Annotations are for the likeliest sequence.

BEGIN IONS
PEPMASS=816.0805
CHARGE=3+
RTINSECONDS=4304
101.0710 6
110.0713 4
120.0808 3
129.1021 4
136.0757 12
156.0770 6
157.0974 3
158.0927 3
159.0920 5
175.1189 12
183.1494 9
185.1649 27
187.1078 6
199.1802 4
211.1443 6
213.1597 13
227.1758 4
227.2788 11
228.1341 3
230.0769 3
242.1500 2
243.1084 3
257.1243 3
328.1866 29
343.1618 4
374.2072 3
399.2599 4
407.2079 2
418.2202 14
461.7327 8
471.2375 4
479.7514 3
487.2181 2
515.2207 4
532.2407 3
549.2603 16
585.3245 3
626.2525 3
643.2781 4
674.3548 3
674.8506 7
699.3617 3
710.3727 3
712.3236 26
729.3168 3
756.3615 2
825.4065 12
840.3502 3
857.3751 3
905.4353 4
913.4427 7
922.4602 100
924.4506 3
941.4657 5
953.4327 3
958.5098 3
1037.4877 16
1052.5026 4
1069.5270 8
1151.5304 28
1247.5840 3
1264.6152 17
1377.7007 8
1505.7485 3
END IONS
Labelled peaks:
- y1, 175.1189
- y3, 418.2202
- y4, 549.2603
- y5, 712.3236
- y6, 825.4065
- y7, 922.4602
- y7^2, 461.7327
- y8, 1037.4877
- y9, 1151.5304
- y10, 1264.6152
- y11, 1377.7007
- y12, 1505.7485
- b2, 213.1597
- b3, 328.1866
- b6, 585.3245
- b7, 699.3617
- b9, 941.4657
- b10, 1069.5270
- y1-NH3, 158.0927
- y7-NH3, 905.4353
- y10-NH3, 1247.5840
- b9-NH3, 924.4506
- b10-NH3, 1052.5026
- a2, 185.1649
- int VG-CO, 129.1021
- int VG, 157.0974
- int PL-CO, 183.1494
- int LL-CO, 199.1802
- int PL, 211.1443
- int LL, 227.1758
- int LN, 228.1341
- int ND, 230.0769
- int QL, 242.1500
- int NQ, 243.1084
- int QQ, 257.1243
- int LND, 343.1618
- int PLY, 374.2072
- imm(Q), 101.0710
- imm(Y), 136.0757
- imm(W), 159.0920
Proposed peptide: VLDVGTNNQQLLNDPLYMGWR
ID confidence: 0.99
Precursor mass error: +3.5 ppm
Bonds covered: 15 of 20
Neutral mass: 2445.220 Da

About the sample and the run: Cleaved with trypsin. Fragmentation was carried out by HCD.